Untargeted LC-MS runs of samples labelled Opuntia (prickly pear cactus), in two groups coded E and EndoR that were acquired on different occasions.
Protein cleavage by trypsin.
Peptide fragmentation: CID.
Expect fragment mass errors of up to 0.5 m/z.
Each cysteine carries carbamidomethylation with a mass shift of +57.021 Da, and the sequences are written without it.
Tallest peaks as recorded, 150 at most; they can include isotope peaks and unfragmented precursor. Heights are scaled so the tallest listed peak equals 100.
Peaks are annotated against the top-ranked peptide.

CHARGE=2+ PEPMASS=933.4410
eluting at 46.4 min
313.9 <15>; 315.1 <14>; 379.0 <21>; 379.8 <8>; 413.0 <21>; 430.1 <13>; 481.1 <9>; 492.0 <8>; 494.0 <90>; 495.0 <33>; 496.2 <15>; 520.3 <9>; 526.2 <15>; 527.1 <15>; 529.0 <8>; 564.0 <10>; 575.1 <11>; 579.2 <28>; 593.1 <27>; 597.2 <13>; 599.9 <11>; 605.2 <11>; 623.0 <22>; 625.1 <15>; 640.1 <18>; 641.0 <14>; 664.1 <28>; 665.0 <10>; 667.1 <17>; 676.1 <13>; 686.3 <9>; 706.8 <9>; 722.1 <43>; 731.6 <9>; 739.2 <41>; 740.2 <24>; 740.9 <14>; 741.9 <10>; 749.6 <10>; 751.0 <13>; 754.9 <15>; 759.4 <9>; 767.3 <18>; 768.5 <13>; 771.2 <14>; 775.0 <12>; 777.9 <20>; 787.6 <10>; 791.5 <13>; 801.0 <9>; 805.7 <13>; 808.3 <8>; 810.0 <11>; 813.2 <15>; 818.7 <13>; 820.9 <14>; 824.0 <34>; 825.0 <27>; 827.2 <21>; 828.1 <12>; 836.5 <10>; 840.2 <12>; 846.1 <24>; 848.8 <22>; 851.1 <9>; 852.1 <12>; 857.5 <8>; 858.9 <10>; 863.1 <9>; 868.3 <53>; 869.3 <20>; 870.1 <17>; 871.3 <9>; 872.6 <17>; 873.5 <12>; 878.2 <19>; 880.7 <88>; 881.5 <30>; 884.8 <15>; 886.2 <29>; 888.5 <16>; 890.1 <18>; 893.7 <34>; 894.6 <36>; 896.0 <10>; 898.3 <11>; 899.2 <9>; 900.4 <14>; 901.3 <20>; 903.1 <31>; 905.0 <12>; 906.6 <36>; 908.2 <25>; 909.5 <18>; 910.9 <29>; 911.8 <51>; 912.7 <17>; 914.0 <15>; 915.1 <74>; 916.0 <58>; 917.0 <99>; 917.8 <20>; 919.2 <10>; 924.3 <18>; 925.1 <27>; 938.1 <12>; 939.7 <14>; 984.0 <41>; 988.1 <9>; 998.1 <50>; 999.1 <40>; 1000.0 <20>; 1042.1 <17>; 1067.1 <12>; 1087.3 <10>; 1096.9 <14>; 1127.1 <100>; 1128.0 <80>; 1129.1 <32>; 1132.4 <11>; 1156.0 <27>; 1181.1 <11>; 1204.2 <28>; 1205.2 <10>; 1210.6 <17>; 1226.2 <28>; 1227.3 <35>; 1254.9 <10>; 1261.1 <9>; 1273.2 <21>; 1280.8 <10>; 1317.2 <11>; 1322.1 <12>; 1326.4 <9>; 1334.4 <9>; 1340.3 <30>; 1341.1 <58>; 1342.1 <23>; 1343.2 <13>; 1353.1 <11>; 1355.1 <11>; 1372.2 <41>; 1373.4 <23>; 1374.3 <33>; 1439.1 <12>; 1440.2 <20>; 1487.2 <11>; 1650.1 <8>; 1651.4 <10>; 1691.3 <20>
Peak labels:
y3 +GM(ox)R 379.0
y4 +D 494.0
y5 +V 593.1
y6 +A 664.1
y7 +C 824.0
y9 +SS 998.1
y10 +E 1127.1
y11 +V 1226.2
y12 +N 1340.3
b3 +IAE 313.9
b5 +IV 526.2
b6 +N 640.1
b7 +V 739.2
b8 +E 868.3
b6-NH3 623.0
b7-NH3 722.1
precursor-H2O²⁺ 924.3
y4 iso1 495.0
y6 iso1 665.0
b7 iso1 740.2
b8 iso1 869.3
y9 iso1 999.1
y10 iso1 1128.0
Sequence: IAEIVNVESSCAVDGM(ox)R (almost certain, 99%)
Modified residues: oxidation on M16
Elemental formula: C75H128N22O29S2
Backbone bonds with an ion: 10 of 16
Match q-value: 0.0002
Order not fixed by the main ion series: I1-E3, I4-V5, G15-R17